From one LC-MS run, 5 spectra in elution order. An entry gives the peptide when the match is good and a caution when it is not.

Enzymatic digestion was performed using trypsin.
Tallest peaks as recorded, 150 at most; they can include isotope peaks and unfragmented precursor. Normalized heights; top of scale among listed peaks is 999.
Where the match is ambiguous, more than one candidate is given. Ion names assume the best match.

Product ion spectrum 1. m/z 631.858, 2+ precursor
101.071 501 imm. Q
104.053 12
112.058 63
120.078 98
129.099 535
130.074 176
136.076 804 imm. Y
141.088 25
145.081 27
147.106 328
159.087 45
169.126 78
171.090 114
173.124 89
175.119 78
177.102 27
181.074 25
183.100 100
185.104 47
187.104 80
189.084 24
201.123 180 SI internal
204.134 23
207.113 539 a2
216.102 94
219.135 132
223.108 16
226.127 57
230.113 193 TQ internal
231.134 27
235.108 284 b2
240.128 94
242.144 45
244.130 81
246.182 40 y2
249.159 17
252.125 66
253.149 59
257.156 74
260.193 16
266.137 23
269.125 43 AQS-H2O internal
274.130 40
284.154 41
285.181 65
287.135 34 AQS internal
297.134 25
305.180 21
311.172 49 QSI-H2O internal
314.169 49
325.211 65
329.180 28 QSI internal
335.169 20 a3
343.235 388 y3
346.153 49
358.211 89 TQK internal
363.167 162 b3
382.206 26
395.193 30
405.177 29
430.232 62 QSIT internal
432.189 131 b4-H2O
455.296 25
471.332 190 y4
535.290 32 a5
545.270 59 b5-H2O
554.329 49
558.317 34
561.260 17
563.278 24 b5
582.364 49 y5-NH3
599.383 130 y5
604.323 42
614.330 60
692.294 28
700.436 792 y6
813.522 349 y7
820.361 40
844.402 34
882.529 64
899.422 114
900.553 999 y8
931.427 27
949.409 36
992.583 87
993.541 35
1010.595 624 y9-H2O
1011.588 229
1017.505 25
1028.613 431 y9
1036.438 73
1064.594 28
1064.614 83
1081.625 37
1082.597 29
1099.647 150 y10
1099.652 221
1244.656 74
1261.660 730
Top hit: YAQSITQKPVK - secure, 99%
Calculated monoisotopic mass: 1261.7030 Da
Matched intensity: 57%
Cleavages seen: 9 of 10
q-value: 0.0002
Residues whose order the peaks leave open: V10-K11

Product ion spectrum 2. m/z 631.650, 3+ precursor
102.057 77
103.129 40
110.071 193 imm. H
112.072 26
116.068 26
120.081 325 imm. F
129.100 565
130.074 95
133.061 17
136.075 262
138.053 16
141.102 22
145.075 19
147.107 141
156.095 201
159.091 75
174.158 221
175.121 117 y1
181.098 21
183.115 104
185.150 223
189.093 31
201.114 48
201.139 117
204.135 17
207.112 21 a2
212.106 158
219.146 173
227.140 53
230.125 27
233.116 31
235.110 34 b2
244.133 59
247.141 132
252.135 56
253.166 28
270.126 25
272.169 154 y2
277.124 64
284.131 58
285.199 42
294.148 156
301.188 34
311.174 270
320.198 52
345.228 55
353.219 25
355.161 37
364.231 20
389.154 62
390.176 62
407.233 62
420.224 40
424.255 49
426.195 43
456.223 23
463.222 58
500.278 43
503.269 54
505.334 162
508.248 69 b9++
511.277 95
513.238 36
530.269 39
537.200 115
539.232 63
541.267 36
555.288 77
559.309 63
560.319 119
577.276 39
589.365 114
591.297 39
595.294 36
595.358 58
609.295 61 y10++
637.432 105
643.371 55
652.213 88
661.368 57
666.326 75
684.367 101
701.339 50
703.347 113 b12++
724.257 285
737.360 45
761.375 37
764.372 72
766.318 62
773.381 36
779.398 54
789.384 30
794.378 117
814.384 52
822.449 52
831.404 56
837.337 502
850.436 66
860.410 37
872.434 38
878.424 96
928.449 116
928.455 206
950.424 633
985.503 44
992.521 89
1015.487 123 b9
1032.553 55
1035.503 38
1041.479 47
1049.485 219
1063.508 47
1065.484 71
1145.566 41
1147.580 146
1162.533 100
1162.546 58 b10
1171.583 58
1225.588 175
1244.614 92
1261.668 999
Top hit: FSRPSTTHTFRSDTPR - outside chance, 30%; or anything else - favoured, 70%

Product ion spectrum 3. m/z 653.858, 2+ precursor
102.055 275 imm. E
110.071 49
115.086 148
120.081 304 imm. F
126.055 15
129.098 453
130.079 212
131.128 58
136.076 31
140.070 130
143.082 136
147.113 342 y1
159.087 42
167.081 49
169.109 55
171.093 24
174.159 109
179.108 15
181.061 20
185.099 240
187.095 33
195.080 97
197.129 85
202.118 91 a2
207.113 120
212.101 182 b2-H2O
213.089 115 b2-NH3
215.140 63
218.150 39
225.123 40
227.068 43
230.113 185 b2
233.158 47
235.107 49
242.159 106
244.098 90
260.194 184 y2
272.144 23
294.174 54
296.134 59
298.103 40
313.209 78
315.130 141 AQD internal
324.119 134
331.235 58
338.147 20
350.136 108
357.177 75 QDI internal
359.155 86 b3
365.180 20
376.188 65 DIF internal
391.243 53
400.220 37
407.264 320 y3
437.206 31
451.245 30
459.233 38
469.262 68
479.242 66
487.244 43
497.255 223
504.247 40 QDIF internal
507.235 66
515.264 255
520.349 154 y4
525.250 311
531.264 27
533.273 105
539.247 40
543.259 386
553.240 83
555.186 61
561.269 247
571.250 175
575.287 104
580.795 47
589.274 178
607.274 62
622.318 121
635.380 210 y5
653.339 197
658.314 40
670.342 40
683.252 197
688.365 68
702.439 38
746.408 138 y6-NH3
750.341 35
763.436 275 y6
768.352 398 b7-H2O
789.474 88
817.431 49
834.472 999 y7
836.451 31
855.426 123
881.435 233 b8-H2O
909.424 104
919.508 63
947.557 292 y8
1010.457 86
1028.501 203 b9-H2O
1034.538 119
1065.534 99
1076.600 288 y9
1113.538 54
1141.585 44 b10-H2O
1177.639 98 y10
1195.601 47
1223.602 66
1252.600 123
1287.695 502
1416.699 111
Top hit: QTEIAQDIFLK picked at isotope +1 - secure, 99%
Calculated monoisotopic mass: 1304.6976 Da
Matched intensity: 41%
Cleavages seen: 10 of 10
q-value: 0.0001
Residues whose order the peaks leave open: none

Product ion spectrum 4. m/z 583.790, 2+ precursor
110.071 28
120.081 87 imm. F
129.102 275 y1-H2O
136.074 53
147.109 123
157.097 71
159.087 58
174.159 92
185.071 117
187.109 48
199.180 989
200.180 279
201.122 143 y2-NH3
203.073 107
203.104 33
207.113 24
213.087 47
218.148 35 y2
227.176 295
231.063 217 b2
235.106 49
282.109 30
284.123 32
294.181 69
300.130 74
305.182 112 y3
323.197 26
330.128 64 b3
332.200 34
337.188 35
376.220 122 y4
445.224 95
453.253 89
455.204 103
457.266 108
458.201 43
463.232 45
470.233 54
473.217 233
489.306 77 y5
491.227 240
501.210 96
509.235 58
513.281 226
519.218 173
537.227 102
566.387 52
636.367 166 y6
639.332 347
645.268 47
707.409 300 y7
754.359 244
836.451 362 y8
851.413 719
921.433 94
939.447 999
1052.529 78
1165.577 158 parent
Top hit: DDVEAFLASAK picked at isotope +1 - secure, 99%
Calculated monoisotopic mass: 1164.5663 Da
Matched intensity: 23%
Cleavages seen: 8 of 10
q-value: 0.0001
Residues whose order the peaks leave open: A10-K11

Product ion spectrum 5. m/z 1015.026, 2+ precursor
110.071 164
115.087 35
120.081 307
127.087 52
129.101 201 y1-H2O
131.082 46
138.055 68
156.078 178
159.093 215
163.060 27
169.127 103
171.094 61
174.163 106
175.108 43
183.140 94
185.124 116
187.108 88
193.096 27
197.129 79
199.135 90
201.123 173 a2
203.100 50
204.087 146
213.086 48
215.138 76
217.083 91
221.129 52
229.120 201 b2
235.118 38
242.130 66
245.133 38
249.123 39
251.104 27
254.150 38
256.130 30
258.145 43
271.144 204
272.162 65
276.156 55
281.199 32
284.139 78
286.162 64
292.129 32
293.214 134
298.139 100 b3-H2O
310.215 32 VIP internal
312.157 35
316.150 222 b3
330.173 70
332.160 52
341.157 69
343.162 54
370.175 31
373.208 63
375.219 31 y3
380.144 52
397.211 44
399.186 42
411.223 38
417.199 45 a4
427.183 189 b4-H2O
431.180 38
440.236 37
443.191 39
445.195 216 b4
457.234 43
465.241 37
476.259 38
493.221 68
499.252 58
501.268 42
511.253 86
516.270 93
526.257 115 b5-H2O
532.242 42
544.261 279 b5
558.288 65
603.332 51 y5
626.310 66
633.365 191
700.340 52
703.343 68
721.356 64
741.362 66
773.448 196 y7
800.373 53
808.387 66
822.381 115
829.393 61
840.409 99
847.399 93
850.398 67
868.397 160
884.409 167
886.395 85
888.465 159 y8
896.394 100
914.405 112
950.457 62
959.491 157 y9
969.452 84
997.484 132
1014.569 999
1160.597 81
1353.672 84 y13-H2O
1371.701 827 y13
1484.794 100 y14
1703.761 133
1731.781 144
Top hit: DLSEVIPSLDAN(+0.98)GIDLLDK picked at isotope +1 - favoured, 80%; or anything else - outside chance, 20%